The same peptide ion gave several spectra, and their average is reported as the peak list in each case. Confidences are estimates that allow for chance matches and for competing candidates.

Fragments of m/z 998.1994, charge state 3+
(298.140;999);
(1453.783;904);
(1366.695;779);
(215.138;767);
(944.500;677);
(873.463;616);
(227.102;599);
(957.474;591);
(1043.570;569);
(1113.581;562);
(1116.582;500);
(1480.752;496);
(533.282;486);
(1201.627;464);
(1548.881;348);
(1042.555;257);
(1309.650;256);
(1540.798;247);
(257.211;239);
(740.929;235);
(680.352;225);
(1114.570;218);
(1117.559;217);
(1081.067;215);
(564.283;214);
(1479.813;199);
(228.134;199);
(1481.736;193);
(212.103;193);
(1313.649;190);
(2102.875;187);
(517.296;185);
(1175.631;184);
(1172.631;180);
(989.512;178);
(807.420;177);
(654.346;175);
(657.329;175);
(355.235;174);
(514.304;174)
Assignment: QVGQQLSESGLEGLLPEALVAGIADALEGK
ID confidence: 90%
Alternative assignments: n/a
PTMs: none | Calculated mass: 2991.5764 Da | Share of listed intensity explained: 30% | Backbone bonds with an ion: 6 of 29 | From protein: FKBP-type 22 kDa peptidyl-prolyl cis-trans isomerase (fklB, P0A9L3) | Residues: 20-49 | Taxon: Escherichia coli | Order not fixed by the main ion series: Q1-V2, G3-L15, P16-L19, G22-D25, A26-K30
Interpreted peaks:
(298.140;999) (int PEA);
(1453.783;904) (y15);
(1366.695;779) (?);
(215.138;767) (?);
(944.500;677) (y10);
(873.463;616) (y9);
(227.102;599) (?);
(957.474;591) (?);
(1043.570;569) (y11);
(1113.581;562) (?);
(1116.582;500) (?);
(1480.752;496) (?);
(533.282;486) (?);
(1201.627;464) (?);
(1548.881;348) (?);
(1042.555;257) (?);
(1309.650;256) (?);
(1540.798;247) (?);
(257.211;239) (?);
(740.929;235) (?);
(680.352;225) (?);
(1114.570;218) (?);
(1117.559;217) (?);
(1081.067;215) (?);
(564.283;214) (?);
(1479.813;199) (?);
(228.134;199) (b2);
(1481.736;193) (?);
(212.103;193) (?);
(1313.649;190) (?);
(2102.875;187) (?);
(517.296;185) (y5);
(1175.631;184) (?);
(1172.631;180) (?);
(989.512;178) (?);
(807.420;177) (?);
(654.346;175) (?);
(657.329;175) (?);
(355.235;174) (int ALVA);
(514.304;174) (?)

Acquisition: Sample source (organism): Escherichia coli. Fragmentation: HCD.